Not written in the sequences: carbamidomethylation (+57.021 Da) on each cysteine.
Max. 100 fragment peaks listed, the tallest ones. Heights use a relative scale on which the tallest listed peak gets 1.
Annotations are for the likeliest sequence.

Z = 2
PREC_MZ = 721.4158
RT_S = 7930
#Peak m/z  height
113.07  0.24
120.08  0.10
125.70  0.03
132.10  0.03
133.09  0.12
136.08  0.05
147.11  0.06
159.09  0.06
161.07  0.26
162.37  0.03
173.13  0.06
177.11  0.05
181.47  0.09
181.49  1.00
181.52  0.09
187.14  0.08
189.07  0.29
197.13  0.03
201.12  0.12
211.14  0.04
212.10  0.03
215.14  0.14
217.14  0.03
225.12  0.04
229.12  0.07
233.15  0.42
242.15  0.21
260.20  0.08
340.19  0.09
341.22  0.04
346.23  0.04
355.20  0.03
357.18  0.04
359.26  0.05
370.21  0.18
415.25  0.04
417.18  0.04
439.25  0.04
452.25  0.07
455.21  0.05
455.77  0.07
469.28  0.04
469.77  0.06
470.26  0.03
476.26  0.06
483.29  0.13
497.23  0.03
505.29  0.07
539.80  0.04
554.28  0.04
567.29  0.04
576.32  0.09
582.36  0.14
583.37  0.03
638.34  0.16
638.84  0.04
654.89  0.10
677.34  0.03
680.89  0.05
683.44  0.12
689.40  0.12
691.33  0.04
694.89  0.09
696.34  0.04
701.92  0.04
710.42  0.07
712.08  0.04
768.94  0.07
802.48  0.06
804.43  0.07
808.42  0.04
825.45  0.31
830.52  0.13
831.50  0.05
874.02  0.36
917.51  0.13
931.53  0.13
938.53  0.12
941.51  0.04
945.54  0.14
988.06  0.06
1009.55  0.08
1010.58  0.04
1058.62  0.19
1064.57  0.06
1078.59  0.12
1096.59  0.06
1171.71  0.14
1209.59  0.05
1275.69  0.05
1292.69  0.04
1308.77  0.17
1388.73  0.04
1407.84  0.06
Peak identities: y1 +L 132.10 | y2 +T 233.15 | y3 +L 346.23 | b2 +IQ 242.15 | b3 +Q 370.21 | b4 +L 483.29 | b5 +V 582.36 | b6 +Q 710.42 | b7 +D 825.45 | b8 +I 938.53 | b9 +A 1009.55 | b10 +S 1096.59 | y2-H2O 215.14 | y4-H2O 415.25 | b2-NH3 225.12 | b7-NH3 808.42 | b10-H2O 1078.59 | QDI internal 357.18 | QQLV internal 469.28
Putative peptide: IQQLVQDIASLTL - almost certain
Chemical formula: C64H112N16O21
Precursor error: -1.2 ppm
Backbone bonds with an ion: 11 of 12

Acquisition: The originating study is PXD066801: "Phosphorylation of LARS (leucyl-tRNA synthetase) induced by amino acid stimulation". Taxonomy: Homo sapiens. The sample: strain: HEK293T; material: cells; genotype: overexpression of FLAG-tagged LARS; extract: anti-FLAG affinity purification, in-gel digest of LARS band. Digestion was done with trypsin. Recorded on Orbitrap Eclipse.